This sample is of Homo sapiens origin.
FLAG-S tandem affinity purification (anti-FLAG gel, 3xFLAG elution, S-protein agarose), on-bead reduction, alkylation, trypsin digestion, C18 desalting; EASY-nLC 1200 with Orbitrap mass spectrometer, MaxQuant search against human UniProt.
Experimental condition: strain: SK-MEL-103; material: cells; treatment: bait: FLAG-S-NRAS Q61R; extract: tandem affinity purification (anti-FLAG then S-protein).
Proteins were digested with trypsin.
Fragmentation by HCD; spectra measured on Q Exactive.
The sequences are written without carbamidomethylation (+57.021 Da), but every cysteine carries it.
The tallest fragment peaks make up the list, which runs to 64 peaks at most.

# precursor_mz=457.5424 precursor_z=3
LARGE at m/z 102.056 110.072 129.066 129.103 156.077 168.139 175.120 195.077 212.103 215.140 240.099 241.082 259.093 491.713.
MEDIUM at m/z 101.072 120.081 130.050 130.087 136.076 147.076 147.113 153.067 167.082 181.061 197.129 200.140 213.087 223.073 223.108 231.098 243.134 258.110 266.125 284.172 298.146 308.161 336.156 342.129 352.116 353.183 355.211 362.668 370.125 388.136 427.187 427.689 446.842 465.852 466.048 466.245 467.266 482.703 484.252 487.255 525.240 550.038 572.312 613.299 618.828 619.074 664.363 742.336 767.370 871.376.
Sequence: EQLEEEEEAKH
Match confidence: near certain
Modifications: none
Precursor error: +4.1 ppm
Bond coverage: 8 of 10
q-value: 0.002
Species: Homo sapiens
Peptide ends: one end was not made by the enzyme
Residues the ladder does not order: E1-Q2, L3-E4
Marked peaks:
101.072  Q immonium
102.056  a1+
110.072  H immonium
156.077  y1+
240.099  b2-H2O+
241.082  b2-NH3+
258.110  b2+
284.172  y2+
298.146  y5-H2O++
353.183  b3-H2O+
355.211  y3+
362.668  y6-H2O++
370.125  internal EEE-H2O
388.136  internal EEE
427.187  y7-H2O++
427.689  y7-H2O++ isotope
466.245  y4-H2O+
484.252  y4+
491.713  y8-H2O++
613.299  y5+
742.336  y6+
871.376  y7+